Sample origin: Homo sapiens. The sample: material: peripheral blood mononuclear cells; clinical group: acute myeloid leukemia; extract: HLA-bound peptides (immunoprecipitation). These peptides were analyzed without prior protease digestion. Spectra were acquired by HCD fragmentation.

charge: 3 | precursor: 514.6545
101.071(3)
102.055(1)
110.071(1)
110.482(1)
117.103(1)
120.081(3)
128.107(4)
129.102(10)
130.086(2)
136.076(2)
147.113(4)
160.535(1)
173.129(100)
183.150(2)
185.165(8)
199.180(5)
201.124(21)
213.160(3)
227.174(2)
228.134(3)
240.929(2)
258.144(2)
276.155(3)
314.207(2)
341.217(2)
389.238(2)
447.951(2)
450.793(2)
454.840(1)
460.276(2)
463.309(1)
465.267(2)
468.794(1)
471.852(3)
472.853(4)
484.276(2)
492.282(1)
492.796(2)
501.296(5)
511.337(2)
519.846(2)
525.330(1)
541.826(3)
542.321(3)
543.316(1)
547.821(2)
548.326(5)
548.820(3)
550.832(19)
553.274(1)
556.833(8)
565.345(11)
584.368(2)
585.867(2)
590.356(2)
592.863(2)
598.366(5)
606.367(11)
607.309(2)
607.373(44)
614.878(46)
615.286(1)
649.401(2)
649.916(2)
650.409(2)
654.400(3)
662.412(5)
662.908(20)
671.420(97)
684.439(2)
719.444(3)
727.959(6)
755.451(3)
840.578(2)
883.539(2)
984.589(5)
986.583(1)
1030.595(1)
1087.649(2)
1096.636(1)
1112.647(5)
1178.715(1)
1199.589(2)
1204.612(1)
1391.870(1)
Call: SLLVQTKRRALEK
ID confidence: very strong
Molecular formula: C67H124N22O19
Precursor mass error: +0.2 ppm
Backbone bonds with an ion: 9 of 12
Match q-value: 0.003
Protein match: Large ribosomal subunit protein uL3 (RPL3, P39023)
Organism: Homo sapiens
Precursor neutral mass: 1540.942 Da
Residues whose order the peaks leave open: Q5-T6, K7-R9
Annotated peaks:
- y1, 147.113
- y2, 276.155
- y3, 389.238
- y4, 460.276
- y7++, 450.793
- y9++, 565.345
- y10++, 614.878
- y11++, 671.420
- y11+++, 447.951
- y12++, 727.959
- b2, 201.124
- b3, 314.207
- y1-H2O, 129.102
- y1-NH3, 130.086
- y2-H2O, 258.144
- y5-H2O, 598.366
- y6-NH3, 755.451
- y7-NH3, 883.539
- y8-NH3, 984.589
- y8-NH3++, 492.796
- y9-NH3, 1112.647
- y9-NH3++, 556.833
- y10-NH3++, 606.367
- y11-H2O++, 662.412
- y11-NH3++, 662.908
- y12-NH3++, 719.444
- a2, 173.129
- int. LV-CO, 185.165
- int. LL-CO, 199.180
- int. LV, 213.160
- int. LL, 227.174
- int. VQ, 228.134
- int. LVQ, 341.217
- Q immonium, 101.071
- E immonium, 102.055